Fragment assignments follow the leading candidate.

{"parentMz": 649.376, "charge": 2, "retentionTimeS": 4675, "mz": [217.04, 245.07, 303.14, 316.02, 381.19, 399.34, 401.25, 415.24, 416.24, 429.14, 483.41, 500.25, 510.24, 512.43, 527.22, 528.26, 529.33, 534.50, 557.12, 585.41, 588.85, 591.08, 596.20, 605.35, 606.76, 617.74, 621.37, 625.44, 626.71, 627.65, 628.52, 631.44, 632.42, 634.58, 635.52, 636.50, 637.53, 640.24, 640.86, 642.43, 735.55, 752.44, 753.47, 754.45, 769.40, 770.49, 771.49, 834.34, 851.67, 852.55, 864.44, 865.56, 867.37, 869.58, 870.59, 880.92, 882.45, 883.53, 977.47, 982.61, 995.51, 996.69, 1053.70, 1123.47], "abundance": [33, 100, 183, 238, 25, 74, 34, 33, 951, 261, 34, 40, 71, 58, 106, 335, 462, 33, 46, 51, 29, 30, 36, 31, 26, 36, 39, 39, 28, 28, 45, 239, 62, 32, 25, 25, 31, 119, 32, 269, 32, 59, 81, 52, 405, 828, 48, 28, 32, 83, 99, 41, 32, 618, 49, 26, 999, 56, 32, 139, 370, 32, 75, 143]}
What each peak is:
| m/z | ion |
|---|---|
| 303.14 | y2 |
| 416.24 | y3 |
| 529.33 | y4 |
| 642.43 | y5 |
| 770.49 | y6 |
| 869.58 | y7 |
| 982.61 | y8 |
| 1053.70 | y9 |
| 527.22 | y9++ |
| 245.07 | b2 |
| 316.02 | b3 |
| 429.14 | b4 |
| 528.26 | b5 |
| 769.40 | b7 |
| 882.45 | b8 |
| 995.51 | b9 |
| 625.44 | y5-NH3 |
| 753.47 | y6-NH3 |
| 852.55 | y7-NH3 |
| 510.24 | b5-H2O |
| 864.44 | b8-H2O |
| 977.47 | b9-H2O |
| 217.04 | a2 |
| 401.25 | a4 |
| 500.25 | a5 |
| 640.24 | p-H2O++ |
| 771.49 | y6 13C |
| 870.59 | y7 13C |
| 883.53 | b8 13C |
| 996.69 | b9 13C |
Peptide matches:
* DEALVQLLLQR, probability 99%
Formula: C57H100N16O18; Share of listed intensity explained: 82%; Measured neutral mass: 1296.737 Da; Order not shown by the fragments: D1-E2, Q10-R11

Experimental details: Digested with trypsin. Fragmentation: CID; instrument: LTQ Orbitrap Velos. Fragment tolerance: 0.5 m/z.